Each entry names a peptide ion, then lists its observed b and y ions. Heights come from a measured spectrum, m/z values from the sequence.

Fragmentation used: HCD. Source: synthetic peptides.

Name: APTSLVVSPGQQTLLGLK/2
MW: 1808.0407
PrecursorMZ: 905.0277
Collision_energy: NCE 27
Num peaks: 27
147.113 4 y(1)
169.097 3 b(2)
260.197 2 y(2)
270.145 5 b(3)
317.218 12 y(3)
357.177 6 b(4)
430.302 5 y(4)
470.261 19 b(5)
527.816 2 y(10)^2
543.386 3 y(5)
569.329 45 b(6)
571.332 1 y(11)^2
644.434 4 y(6)
668.398 28 b(7)
755.430 11 b(8)
772.493 2 y(7)
869.509 3 y(17)^2
957.573 5 y(9)
1054.625 79 y(10)
1141.658 100 y(11)
1240.726 61 y(12)
1339.794 25 y(13)
1379.753 2 b(14)
1452.878 4 y(14)
1492.837 3 b(15)
1539.911 3 y(15)
1640.958 4 y(16)

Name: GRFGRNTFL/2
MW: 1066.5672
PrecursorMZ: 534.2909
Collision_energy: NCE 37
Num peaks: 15
132.102 35 y(1)
214.130 37 b(2)
279.170 41 y(2)
287.664 42 b(5)^2
344.686 27 b(6)^2
354.195 5 y(6)^2
361.198 12 b(3)
395.209 18 b(7)^2
418.220 11 b(4)
468.744 23 b(8)^2
505.780 10 y(8)^2
574.321 10 b(5)
650.362 4 y(5)
707.383 44 y(6)
854.452 100 y(7)

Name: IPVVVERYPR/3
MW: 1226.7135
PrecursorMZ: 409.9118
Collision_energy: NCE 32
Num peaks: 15
175.119 6 y(1)
211.144 2 b(2)
272.172 4 y(2)
296.172 8 y(4)^2
360.693 2 y(5)^2
410.227 10 y(6)^2
435.235 4 y(3)
459.761 82 y(7)^2
509.296 90 y(8)^2
557.822 100 y(9)^2
591.336 3 y(4)
720.379 1 y(5)
819.447 2 y(6)
918.516 2 y(7)
1017.584 1 y(8)

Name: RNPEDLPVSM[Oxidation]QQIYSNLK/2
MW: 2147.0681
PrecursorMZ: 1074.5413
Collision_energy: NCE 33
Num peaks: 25
147.113 11 y(1)
260.197 12 y(2)
271.151 18 b(2)
374.240 13 y(3)
461.272 27 y(4)
497.247 10 b(4)
612.274 100 b(5)
624.335 27 y(5)
706.335 13 b(12)^2
725.358 66 b(6)
737.419 10 y(6)
762.877 5 b(13)^2
865.478 4 y(7)
921.479 37 b(8)
993.536 4 y(8)
1001.489 3 b(17)^2
1008.511 16 b(9)
1155.546 9 b(10)
1227.604 4 y(10)
1283.605 7 b(11)
1411.663 4 b(12)
1423.725 4 y(12)
1524.748 5 b(13)
1536.809 5 y(13)
1687.811 4 b(14)

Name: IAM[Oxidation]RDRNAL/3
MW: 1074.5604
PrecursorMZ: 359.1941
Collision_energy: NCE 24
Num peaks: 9
132.102 1 y(1)
185.128 1 b(2)
203.139 1 y(2)
372.709 1 y(6)^2
437.222 2 b(7)^2
446.227 14 y(7)^2
472.740 6 b(8)^2
481.745 100 y(8)^2
588.310 1 y(5)

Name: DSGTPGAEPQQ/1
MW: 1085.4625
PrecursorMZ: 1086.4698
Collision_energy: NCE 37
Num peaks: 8
147.076 9 y(1)
203.066 3 b(2)
260.088 2 b(3)
275.135 21 y(2)
361.135 4 b(4)
372.188 100 y(3)
586.247 2 b(7)
726.342 15 y(7)

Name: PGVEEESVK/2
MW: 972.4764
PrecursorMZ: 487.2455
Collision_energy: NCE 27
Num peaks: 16
147.113 35 y(1)
155.081 49 b(2)
246.181 6 y(2)
254.150 25 b(3)
333.213 13 y(3)
383.193 18 b(4)
410.208 2 y(7)^2
462.256 14 y(4)
512.235 8 b(5)
591.298 24 y(5)
641.278 10 b(6)
720.341 49 y(6)
728.310 11 b(7)
819.409 37 y(7)
827.378 6 b(8)
876.431 100 y(8)

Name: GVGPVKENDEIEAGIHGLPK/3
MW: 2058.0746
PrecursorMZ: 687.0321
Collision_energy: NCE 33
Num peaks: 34
147.113 13 y(1)
157.097 19 b(2)
214.119 7 b(3)
244.166 58 y(2)
276.169 12 y(5)^2
332.711 2 y(6)^2
357.250 4 y(3)
361.221 9 y(7)^2
396.740 19 y(8)^2
410.240 6 b(5)
414.271 26 y(4)
448.727 4 b(9)^2
461.261 7 y(9)^2
513.249 11 b(10)^2
517.803 3 y(10)^2
551.330 37 y(5)
634.312 2 b(12)^2
664.414 9 y(6)
721.436 50 y(7)
781.420 3 b(8)
792.473 64 y(8)
823.413 8 b(16)^2
825.428 3 y(15)^2
851.923 21 b(17)^2
874.963 2 y(16)^2
896.447 32 b(9)
908.465 11 b(18)^2
921.515 74 y(9)
923.489 8 y(17)^2
952.000 16 y(18)^2
1025.490 100 b(10)
1034.599 15 y(10)
1138.574 18 b(11)
1267.616 2 b(12)

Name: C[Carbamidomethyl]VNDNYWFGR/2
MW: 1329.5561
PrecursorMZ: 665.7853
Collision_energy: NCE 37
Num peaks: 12
175.119 26 y(1)
232.140 39 y(2)
260.106 24 b(2)
374.149 7 b(3)
379.209 47 y(3)
489.176 6 b(4)
565.288 44 y(4)
728.352 28 y(5)
842.394 63 y(6)
957.421 31 y(7)
1071.464 100 y(8)
1170.533 7 y(9)

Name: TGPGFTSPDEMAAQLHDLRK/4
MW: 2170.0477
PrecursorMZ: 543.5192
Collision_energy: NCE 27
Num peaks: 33
147.113 2 y(1)
159.076 6 b(2)
261.161 1 y(6)^3
313.151 2 b(4)
334.696 1 y(5)^2
351.205 1 y(9)^3
391.238 2 y(6)^2
394.885 2 y(10)^3
416.298 6 y(3)
455.267 3 y(7)^2
460.219 9 b(5)
490.785 19 y(8)^2
508.593 100 y(13)^3
526.304 50 y(9)^2
531.325 3 y(4)
537.603 9 y(14)^3
561.267 4 b(6)
591.824 36 y(10)^2
620.309 1 y(16)^3
648.299 9 b(7)
656.346 27 y(11)^2
668.384 7 y(5)
671.667 7 y(18)^3
713.859 24 y(12)^2
762.385 45 y(13)^2
781.468 3 y(6)
805.901 4 y(14)^2
856.425 2 y(15)^2
860.378 4 b(9)
909.526 2 y(7)
958.470 1 y(17)^2
980.564 1 y(8)
989.421 7 b(10)

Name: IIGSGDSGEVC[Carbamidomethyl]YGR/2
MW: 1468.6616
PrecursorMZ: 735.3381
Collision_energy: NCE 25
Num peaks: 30
175.119 1 y(1)
227.175 33 b(2)
232.140 7 y(2)
284.197 9 b(3)
371.229 4 b(4)
395.204 7 y(3)
428.250 1 b(5)
464.203 1 y(8)^2
521.717 1 y(9)^2
543.277 4 b(6)
550.227 2 y(10)^2
555.234 17 y(4)
593.743 4 y(11)^2
622.254 37 y(12)^2
630.309 1 b(7)
654.303 13 y(5)
678.796 28 y(13)^2
687.331 1 b(8)
783.345 4 y(6)
816.373 2 b(9)
840.367 15 y(7)
915.442 3 b(10)
927.399 17 y(8)
1042.426 9 y(9)
1075.472 1 b(11)
1099.447 20 y(10)
1186.479 13 y(11)
1238.536 1 b(12)
1243.501 100 y(12)
1356.585 3 y(13)

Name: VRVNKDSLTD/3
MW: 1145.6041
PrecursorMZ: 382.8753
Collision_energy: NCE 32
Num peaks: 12
134.045 100 y(1)
235.092 24 y(2)
256.177 23 b(2)
299.195 2 b(5)^2
355.245 9 b(3)
356.709 24 b(6)^2
400.225 28 b(7)^2
456.767 4 b(8)^2
469.288 35 b(4)
597.383 20 b(5)
712.410 47 b(6)
799.442 9 b(7)

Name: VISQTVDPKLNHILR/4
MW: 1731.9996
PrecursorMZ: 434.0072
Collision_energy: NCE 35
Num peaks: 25
175.119 14 y(1)
213.160 7 b(2)
269.677 3 y(4)^2
288.203 8 y(2)
330.878 14 y(8)^3
383.240 6 y(6)^2
401.287 9 y(3)
402.244 2 y(10)^3
428.250 1 b(4)
447.288 15 y(7)^2
495.814 100 y(8)^2
529.298 2 b(5)
538.346 7 y(4)
541.316 1 b(10)^2
545.318 1 y(14)^3
553.327 9 y(9)^2
602.862 3 y(10)^2
652.389 16 y(5)
653.385 16 y(11)^2
717.415 1 y(12)^2
760.931 2 y(13)^2
765.473 20 y(6)
893.568 4 y(7)
990.621 13 y(8)
1105.648 3 y(9)

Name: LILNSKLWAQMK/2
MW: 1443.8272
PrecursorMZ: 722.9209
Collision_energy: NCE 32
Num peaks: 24
147.113 36 y(1)
227.175 100 b(2)
278.153 31 y(2)
340.259 12 b(3)
406.212 13 y(3)
454.302 4 b(4)
477.249 33 y(4)
496.273 9 y(8)^2
541.334 4 b(5)
553.295 28 y(9)^2
609.837 98 y(10)^2
663.328 52 y(5)
666.379 21 y(11)^2
669.429 6 b(6)
776.412 45 y(6)
782.513 13 b(7)
904.507 22 y(7)
968.593 7 b(8)
991.539 42 y(8)
1039.630 7 b(9)
1105.582 51 y(9)
1167.688 7 b(10)
1218.666 62 y(10)
1331.750 2 y(11)